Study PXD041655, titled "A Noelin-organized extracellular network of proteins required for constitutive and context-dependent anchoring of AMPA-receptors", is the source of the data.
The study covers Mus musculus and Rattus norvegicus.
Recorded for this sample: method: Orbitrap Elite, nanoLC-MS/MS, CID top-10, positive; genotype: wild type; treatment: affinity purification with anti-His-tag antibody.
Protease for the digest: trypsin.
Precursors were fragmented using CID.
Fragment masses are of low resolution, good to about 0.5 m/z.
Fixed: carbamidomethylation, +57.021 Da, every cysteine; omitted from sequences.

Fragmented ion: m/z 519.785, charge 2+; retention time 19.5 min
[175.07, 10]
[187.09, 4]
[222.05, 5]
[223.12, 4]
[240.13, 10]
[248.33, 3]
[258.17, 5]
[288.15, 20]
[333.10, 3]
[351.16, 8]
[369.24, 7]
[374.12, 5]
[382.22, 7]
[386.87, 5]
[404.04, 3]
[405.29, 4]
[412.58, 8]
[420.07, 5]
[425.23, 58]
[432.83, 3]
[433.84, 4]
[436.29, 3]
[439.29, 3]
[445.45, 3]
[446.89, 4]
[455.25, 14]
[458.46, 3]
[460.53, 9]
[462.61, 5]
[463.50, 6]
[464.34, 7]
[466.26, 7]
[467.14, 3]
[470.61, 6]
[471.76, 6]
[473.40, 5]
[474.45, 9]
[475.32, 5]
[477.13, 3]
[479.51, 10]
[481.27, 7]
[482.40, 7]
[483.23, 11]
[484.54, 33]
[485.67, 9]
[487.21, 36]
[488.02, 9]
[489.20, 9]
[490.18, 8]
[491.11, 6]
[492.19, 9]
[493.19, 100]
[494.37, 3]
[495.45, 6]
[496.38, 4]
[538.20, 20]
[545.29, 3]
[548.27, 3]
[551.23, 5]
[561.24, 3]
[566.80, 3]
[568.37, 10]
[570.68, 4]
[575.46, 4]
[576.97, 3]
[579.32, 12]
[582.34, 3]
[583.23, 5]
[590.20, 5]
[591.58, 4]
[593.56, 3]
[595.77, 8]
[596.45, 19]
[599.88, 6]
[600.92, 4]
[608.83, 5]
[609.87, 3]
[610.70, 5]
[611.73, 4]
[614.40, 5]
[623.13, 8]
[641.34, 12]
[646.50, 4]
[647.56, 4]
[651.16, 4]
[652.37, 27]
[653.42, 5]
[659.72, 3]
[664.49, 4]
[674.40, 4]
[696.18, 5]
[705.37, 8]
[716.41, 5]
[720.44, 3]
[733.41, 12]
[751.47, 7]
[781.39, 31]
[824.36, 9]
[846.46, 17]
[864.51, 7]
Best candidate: EKENIHLR [99%]
PTMs: none | Chemical formula: C44H75N15O14 | Matched intensity: 29% | Backbone bonds with an ion: 7 of 7 | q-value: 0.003 | Precursor neutral mass: 1037.555 Da | Order taken from the database: none
Fragment assignments:
- 175.07: y1
- 240.13: b2-18
- 258.17: b2
- 288.15: y2
- 369.24: b3-18
- 425.23: y3
- 455.25: y7^2+
- 483.23: b4-18
- 538.20: y4
- 652.37: y5
- 653.42: y5 isotope
- 733.41: b6-18
- 781.39: y6
- 846.46: b7-18
- 864.51: b7